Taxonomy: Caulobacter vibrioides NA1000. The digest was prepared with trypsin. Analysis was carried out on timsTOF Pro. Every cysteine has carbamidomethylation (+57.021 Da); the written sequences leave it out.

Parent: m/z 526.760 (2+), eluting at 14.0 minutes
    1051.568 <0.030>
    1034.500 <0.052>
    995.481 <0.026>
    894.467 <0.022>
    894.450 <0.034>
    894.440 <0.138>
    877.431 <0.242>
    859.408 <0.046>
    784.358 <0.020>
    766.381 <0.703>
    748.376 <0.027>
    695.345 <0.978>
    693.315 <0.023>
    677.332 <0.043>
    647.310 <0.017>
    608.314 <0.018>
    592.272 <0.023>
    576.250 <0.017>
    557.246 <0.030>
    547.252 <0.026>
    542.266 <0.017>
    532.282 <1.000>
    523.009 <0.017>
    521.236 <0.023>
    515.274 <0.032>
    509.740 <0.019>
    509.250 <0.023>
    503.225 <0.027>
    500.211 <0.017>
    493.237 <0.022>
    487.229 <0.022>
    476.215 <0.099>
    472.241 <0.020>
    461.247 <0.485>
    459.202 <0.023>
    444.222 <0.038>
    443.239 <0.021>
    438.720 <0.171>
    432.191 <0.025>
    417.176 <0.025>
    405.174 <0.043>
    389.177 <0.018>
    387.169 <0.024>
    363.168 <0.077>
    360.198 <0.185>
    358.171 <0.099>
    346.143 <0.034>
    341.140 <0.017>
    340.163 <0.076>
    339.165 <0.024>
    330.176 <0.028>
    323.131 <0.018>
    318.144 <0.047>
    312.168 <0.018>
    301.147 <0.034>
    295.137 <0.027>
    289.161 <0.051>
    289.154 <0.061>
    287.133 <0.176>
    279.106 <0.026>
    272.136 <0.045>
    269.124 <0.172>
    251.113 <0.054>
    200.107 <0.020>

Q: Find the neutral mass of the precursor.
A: Neutral mass: 1051.505 Da; formula: (m/z − 1.00728) × 2.

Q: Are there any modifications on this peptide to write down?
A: Nope.

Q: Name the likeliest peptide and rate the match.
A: GTQAYATAGGR (99%)

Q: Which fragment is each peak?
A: 532.28 (y6), 695.35 (y7), 766.38 (y8), 461.25 (y5), 360.20 (y4), 287.13 (b3), 269.12 (b3-H2O), 438.72 (y9-H2O++), 894.44 (y9), 358.17 (b4), 363.17 (QAY internal), 340.16 (b4-H2O), 289.16 (y3), 272.14 (y3-NH3), 677.33 (y7-H2O), 444.22 (y5-NH3), 301.15 (TQA internal), 330.18 (a4), 748.38 (y8-H2O), 503.23 (b5-H2O), 995.48 (y10), 693.32 (b7), 521.24 (b5), 592.27 (b6), 493.24 (a5), 443.24 (y5-H2O)

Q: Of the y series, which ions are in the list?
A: y3, y4, y5, y6, y7, y8, y9 and y10.